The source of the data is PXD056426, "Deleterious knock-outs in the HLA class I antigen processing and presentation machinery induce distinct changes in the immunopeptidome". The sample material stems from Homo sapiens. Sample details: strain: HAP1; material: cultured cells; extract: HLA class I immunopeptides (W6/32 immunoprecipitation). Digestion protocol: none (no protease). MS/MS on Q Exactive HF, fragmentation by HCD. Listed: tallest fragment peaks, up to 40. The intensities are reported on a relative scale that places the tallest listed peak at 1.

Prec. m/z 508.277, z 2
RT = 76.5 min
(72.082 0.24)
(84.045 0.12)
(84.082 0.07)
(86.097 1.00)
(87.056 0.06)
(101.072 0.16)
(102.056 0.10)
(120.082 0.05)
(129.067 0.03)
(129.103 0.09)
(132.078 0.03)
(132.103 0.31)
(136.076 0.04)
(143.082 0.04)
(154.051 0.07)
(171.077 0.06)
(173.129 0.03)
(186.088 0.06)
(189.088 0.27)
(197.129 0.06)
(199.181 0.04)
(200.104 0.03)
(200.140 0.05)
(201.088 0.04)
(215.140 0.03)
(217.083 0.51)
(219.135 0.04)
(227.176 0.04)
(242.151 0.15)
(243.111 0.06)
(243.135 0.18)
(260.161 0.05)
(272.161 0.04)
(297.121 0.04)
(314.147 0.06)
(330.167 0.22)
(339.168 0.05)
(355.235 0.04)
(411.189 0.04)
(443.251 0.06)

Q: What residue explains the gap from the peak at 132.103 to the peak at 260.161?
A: The gap amounts to 128.058; the matching residue is glutamine (Q) at residue mass 128.059.

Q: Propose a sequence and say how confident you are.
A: SEILQANQL (high, 99%)

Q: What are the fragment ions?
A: 84.045: E-H2O immonium, 86.097: L/I immonium, 87.056: N immonium, 101.072: Q immonium, 102.056: E immonium, 132.103: y1, 186.088: int. AN, 189.088: a2, 199.181: int. IL-CO, 200.104: int. QA, 217.083: b2, 227.176: int. IL, 242.151: y2-H2O, 243.111: int. NQ, 243.135: y2-NH3, 260.161: y2, 314.147: int. QAN, 330.167: b3, 355.235: int. ILQ, 443.251: b4

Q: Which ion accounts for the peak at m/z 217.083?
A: The signal at m/z 217.083 corresponds to b2, namely the first 2 residues (SE), charge 1+.